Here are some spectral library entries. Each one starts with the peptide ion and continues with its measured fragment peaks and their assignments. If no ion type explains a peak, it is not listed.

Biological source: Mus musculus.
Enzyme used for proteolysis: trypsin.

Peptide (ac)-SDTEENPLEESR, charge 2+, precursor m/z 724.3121
	[227.0644]=4 b2-H2O
	[262.1465]=3 y2
	[318.1263]=4 a3
	[328.1115]=18 b3-H2O
	[346.1219]=12 b3
	[373.1764]=4 y3-H2O
	[391.1923]=9 y3
	[457.1552]=24 b4-H2O
	[475.1708]=14 b4
	[520.2362]=18 y4
	[543.2391]=3 y9-NH3(2+)
	[586.1989]=3 b5-H2O
	[604.2089]=15 b5
	[633.3173]=13 y5
	[650.7922]=4 y11-H2O(2+)
	[700.2396]=3 b6-H2O
	[730.3698]=100 y6
	[815.3112]=3 b7
	[844.4112]=56 y7
	[911.3575]=4 b8-NH3
	[955.4453]=5 y8-H2O
	[973.4560]=46 y8
	[1084.4802]=8 y9-H2O
	[1102.5050]=20 y9
Confidence in the match: very strong

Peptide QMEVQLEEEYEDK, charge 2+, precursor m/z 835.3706
	[260.1090]=12 b2
	[371.1341]=10 b3-H2O
	[372.1262]=82 b3-NH3
	[389.1531]=4 b3
	[398.1527]=14 y6-NH3(2+)
	[471.1858]=25 y7(2+)
	[554.2518]=12 y4
	[591.7653]=26 y9(2+)
	[599.2484]=19 b5-NH3
	[683.2979]=15 y5
	[711.3596]=11 b6-H2O
	[729.3581]=15 b6
	[794.3228]=13 y6-H2O
	[812.3403]=7 y6
	[826.3589]=100 prec-H2O(2+)
	[923.3697]=12 y7-H2O
	[941.3651]=45 y7
	[1054.4606]=58 y8
	[1098.4580]=5 b9-H2O
	[1099.4591]=14 b9-NH3
	[1182.5143]=32 y9
	[1281.5859]=9 y10
Confidence in the match: very strong

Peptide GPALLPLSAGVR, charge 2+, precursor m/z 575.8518
	[311.2101]=4 a4
	[339.2044]=6 b4
	[424.2907]=7 a5
	[434.2758]=2 b5-H2O
	[452.2924]=5 b5
	[489.2824]=2 y5
	[492.3189]=2 int. PALLP
	[525.3073]=3 int. PLSAGV
	[585.3345]=1 y6-NH3
	[602.3729]=2 y6
	[681.4087]=3 y7-H2O
	[682.3820]=1 y7-NH3
	[699.4142]=100 y7
	[812.4935]=27 y8
	[925.5766]=5 y9
	[996.6117]=2 y10
Confidence in the match: very strong

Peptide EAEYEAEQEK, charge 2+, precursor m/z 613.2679
	[329.1424]=8 int. AEQ
	[475.1838]=26 b4-H2O
	[533.2528]=32 y4
	[586.2922]=43 y5-H2O
	[604.2224]=25 b5-H2O
	[604.2868]=83 y5
	[622.2404]=13 b5
	[733.3250]=100 y6
	[896.3980]=75 y7
	[1007.4076]=36 y8-H2O
	[1008.4269]=17 y8-NH3
	[1025.4403]=86 y8
	[1096.4705]=5 y9
Confidence in the match: very strong